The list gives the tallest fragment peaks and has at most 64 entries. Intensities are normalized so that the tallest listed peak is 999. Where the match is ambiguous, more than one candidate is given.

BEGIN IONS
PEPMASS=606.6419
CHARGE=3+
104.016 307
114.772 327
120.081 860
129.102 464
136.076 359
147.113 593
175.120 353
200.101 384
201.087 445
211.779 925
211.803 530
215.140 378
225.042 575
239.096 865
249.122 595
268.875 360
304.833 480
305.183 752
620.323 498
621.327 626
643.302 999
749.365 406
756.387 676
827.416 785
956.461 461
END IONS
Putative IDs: {"RDLEELAELESLDTGK": 0.99}
Calculated mass: 1816.9054 Da; Intensity explained: 48%; Backbone bonds with an ion: 8 of 15; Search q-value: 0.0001; From protein: Betaine aldehyde dehydrogenase (gbsA, P71016); Taxon: Bacillus subtilis; Measured neutral mass: 1816.904 Da
Fragment matches:
y1-H2O+	129.10
y1+	147.11
internal AE	201.09
b4-NH3++	249.12
y3+	305.18
y6+	620.32
b5+	643.30
y7+	749.37
b6+	756.39
b7+	827.42
b8+	956.46

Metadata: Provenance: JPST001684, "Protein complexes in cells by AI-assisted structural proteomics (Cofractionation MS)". Material from Bacillus subtilis subsp. subtilis str. 168 was analysed. The sample: strain: 168. The digest was prepared with trypsin. The peptides were measured on Q Exactive.